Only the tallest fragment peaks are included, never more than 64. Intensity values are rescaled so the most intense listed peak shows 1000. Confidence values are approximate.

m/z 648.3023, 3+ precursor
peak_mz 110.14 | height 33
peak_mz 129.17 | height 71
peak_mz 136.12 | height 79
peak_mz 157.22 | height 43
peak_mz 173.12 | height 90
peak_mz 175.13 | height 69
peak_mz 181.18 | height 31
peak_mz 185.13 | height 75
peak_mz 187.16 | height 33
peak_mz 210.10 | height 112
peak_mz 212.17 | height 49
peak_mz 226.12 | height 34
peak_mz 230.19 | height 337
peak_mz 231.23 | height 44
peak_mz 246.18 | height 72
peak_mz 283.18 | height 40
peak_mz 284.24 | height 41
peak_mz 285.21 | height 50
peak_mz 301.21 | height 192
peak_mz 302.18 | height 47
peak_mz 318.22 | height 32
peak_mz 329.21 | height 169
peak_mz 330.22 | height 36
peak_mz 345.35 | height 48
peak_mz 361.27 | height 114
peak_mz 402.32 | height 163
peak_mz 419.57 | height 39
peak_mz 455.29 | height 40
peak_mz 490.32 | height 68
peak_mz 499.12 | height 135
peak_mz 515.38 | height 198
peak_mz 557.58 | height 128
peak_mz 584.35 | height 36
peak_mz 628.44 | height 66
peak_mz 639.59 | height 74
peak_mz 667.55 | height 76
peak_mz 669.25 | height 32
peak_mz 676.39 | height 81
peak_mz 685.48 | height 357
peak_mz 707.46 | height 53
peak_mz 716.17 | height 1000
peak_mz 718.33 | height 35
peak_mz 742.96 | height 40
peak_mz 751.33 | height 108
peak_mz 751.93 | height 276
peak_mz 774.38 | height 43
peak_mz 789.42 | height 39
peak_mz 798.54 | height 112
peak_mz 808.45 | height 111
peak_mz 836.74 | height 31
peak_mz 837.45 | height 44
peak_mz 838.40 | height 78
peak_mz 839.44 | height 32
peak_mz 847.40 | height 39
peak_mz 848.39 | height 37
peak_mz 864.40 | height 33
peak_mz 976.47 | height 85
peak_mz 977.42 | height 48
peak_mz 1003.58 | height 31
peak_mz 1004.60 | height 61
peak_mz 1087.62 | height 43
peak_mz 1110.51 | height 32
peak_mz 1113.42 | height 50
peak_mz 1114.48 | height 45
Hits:
- DGGVIAPGYHEELDEWR | 99%
Precursor mass error: -0.3 ppm
Share of listed intensity explained: 45%
Bonds covered: 11 of 16
Stretches of unproven order: D1-G2, P7-Y9, E12-D14
Assigned peaks:
peak_mz 110.14 | height 33 | annotation imm H
peak_mz 129.17 | height 71 | annotation ?
peak_mz 136.12 | height 79 | annotation imm Y
peak_mz 157.22 | height 43 | annotation y1-H2O
peak_mz 173.12 | height 90 | annotation b2
peak_mz 175.13 | height 69 | annotation y1
peak_mz 181.18 | height 31 | annotation y2 2+
peak_mz 185.13 | height 75 | annotation ?
peak_mz 187.16 | height 33 | annotation ?
peak_mz 210.10 | height 112 | annotation ?
peak_mz 212.17 | height 49 | annotation b3-H2O
peak_mz 226.12 | height 34 | annotation ?
peak_mz 230.19 | height 337 | annotation b3
peak_mz 231.23 | height 44 | annotation ?
peak_mz 246.18 | height 72 | annotation ?
peak_mz 283.18 | height 40 | annotation ?
peak_mz 284.24 | height 41 | annotation ?
peak_mz 285.21 | height 50 | annotation ?
peak_mz 301.21 | height 192 | annotation a4
peak_mz 302.18 | height 47 | annotation ?
peak_mz 318.22 | height 32 | annotation ?
peak_mz 329.21 | height 169 | annotation b4
peak_mz 330.22 | height 36 | annotation ?
peak_mz 345.35 | height 48 | annotation ?
peak_mz 361.27 | height 114 | annotation y2
peak_mz 402.32 | height 163 | annotation ?
peak_mz 419.57 | height 39 | annotation ?
peak_mz 455.29 | height 40 | annotation ?
peak_mz 490.32 | height 68 | annotation y3
peak_mz 499.12 | height 135 | annotation ?
peak_mz 515.38 | height 198 | annotation ?
peak_mz 557.58 | height 128 | annotation y8 2+
peak_mz 584.35 | height 36 | annotation ?
peak_mz 628.44 | height 66 | annotation ?
peak_mz 639.59 | height 74 | annotation ?
peak_mz 667.55 | height 76 | annotation ?
peak_mz 669.25 | height 32 | annotation ?
peak_mz 676.39 | height 81 | annotation ?
peak_mz 685.48 | height 357 | annotation ?
peak_mz 707.46 | height 53 | annotation ?
peak_mz 716.17 | height 1000 | annotation y11 2+
peak_mz 718.33 | height 35 | annotation ?
peak_mz 742.96 | height 40 | annotation ?
peak_mz 751.33 | height 108 | annotation y12 2+
peak_mz 751.93 | height 276 | annotation ?
peak_mz 774.38 | height 43 | annotation ?
peak_mz 789.42 | height 39 | annotation ?
peak_mz 798.54 | height 112 | annotation ?
peak_mz 808.45 | height 111 | annotation ?
peak_mz 836.74 | height 31 | annotation ?
peak_mz 837.45 | height 44 | annotation ?
peak_mz 838.40 | height 78 | annotation ?
peak_mz 839.44 | height 32 | annotation ?
peak_mz 847.40 | height 39 | annotation y6
peak_mz 848.39 | height 37 | annotation ?
peak_mz 864.40 | height 33 | annotation ?
peak_mz 976.47 | height 85 | annotation y7
peak_mz 977.42 | height 48 | annotation y7 iso1
peak_mz 1003.58 | height 31 | annotation ?
peak_mz 1004.60 | height 61 | annotation ?
peak_mz 1087.62 | height 43 | annotation ?
peak_mz 1110.51 | height 32 | annotation ?
peak_mz 1113.42 | height 50 | annotation ?
peak_mz 1114.48 | height 45 | annotation ?

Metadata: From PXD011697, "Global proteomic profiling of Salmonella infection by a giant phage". The sample: organism: Salmonella enterica serovar Typhimurium; material: cells; medium: M9CA medium with glucose. Digest: trypsin. The mass spectrometer was Orbitrap Fusion Lumos. Fragment tolerance: 0.5 m/z.